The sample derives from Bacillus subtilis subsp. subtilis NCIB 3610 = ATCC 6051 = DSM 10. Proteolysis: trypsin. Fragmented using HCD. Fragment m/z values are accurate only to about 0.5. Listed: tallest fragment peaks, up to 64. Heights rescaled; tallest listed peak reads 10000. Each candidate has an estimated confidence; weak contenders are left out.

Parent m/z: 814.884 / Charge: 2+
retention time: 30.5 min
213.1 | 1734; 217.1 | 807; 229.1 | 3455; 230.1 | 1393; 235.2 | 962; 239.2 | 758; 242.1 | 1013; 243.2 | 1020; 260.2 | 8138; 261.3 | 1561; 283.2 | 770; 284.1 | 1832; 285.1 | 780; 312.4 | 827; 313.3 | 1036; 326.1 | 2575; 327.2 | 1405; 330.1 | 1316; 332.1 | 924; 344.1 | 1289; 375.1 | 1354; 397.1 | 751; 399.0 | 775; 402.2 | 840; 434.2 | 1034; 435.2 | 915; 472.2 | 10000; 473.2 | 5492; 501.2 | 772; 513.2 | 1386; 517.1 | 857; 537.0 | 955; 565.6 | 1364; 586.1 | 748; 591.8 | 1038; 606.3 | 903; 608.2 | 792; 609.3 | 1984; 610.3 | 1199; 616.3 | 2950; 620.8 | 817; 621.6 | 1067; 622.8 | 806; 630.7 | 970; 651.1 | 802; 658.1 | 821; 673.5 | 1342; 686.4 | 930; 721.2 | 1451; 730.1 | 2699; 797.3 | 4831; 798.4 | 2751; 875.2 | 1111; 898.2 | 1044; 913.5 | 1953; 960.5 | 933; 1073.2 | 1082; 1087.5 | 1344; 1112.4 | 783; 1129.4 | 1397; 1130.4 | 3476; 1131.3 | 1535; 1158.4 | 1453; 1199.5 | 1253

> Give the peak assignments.
260.2: y2 +LK, 375.1: y3 +D, 472.2: y4 +P, 609.3: y5 +H, 797.3: y7 +TS, 1129.4: y10 +GC(+57.02)D, 284.1: b3 +AVL, 242.1: y2-H2O, 1112.4: y10-NH3, 798.4: y7 13C

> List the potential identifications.
AVLDTGC(+57.02)DTSHPDLK
Estimated confidence: firm, 99%

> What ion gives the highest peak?
m/z 472.2 corresponds to y4, i.e. the last 4 residues (PDLK), charge 1+.